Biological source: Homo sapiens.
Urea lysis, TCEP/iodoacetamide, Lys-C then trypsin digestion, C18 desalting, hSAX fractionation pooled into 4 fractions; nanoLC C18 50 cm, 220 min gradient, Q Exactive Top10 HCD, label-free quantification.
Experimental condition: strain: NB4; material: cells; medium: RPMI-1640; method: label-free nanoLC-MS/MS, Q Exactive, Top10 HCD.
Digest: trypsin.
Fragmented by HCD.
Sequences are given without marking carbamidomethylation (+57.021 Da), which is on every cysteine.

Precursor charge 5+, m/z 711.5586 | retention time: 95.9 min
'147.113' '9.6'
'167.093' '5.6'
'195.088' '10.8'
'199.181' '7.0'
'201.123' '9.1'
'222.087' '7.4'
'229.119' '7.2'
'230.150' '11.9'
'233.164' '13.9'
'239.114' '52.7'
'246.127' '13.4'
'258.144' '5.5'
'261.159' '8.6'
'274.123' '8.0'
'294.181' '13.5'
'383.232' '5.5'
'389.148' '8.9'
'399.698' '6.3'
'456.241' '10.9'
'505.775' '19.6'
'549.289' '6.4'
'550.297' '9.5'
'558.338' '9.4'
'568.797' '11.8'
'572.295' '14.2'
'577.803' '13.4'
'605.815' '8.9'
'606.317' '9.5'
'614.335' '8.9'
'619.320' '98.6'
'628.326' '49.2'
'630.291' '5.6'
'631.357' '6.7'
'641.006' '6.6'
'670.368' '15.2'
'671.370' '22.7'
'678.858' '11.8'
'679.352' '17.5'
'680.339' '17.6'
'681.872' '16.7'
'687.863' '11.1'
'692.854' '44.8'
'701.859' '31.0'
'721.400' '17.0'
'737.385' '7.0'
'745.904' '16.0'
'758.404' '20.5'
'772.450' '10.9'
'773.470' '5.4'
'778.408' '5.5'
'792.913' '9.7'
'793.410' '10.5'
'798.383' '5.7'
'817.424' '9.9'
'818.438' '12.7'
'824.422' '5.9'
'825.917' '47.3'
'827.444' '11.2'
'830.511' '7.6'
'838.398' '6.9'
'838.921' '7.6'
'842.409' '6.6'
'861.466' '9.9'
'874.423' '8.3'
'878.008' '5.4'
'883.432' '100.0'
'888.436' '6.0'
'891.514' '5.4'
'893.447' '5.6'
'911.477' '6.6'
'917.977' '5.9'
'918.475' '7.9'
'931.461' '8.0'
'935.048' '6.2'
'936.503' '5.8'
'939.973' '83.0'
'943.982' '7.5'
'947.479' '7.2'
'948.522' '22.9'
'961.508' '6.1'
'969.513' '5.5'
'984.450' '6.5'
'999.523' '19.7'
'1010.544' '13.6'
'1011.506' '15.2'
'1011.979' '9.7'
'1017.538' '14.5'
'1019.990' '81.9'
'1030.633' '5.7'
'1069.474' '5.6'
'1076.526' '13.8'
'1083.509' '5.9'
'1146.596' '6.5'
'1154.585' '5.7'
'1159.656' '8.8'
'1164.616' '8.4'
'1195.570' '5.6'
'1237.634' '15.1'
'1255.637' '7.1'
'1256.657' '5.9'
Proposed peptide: THPVHPELVSGTFLCLDCQTVIRDVEQQFK, 99%
Mods: only the fixed ones
Chemical formula: C156H245N43O48S2
Calculated monoisotopic mass: 3552.7494 Da
Error: +2.0 ppm
Share of listed intensity explained: 63%
From protein: DNA replication licensing factor MCM6 (MCM6, Q14566)
Residues: 144-173
Neutral mass: 3552.757 Da
Marked peaks: 147.113 = y1; 294.181 = y2; 550.297 = y4; 778.408 = y6; 893.447 = y7; 631.357 = y10++; 681.872 = y11++; 745.904 = y12++; 825.917 = y13++; 883.432 = y14++; 939.973 = y15++; 1019.990 = y16++; 1076.526 = y17++; 239.114 = b2; 572.295 = b5; 798.383 = b7; 399.698 = b7++; 911.477 = b8; 456.241 = b8++; 1010.544 = b9; 505.775 = b9++; 549.289 = b10++; 1154.585 = b11; 577.803 = b11++; 1255.637 = b12; 628.326 = b12++; 701.859 = b13++; 758.404 = b14++; 737.385 = y12-NH3++; 874.423 = y14-H2O++; 931.461 = y15-NH3++; 568.797 = b11-H2O++; 1237.634 = b12-H2O; 619.320 = b12-H2O++; 692.854 = b13-H2O++; 201.123 = int TV; 229.119 = int LD; 233.164 = int FL-CO; 246.127 = int LC-CO; 261.159 = int FL; 274.123 = int LC; 389.148 = int CLD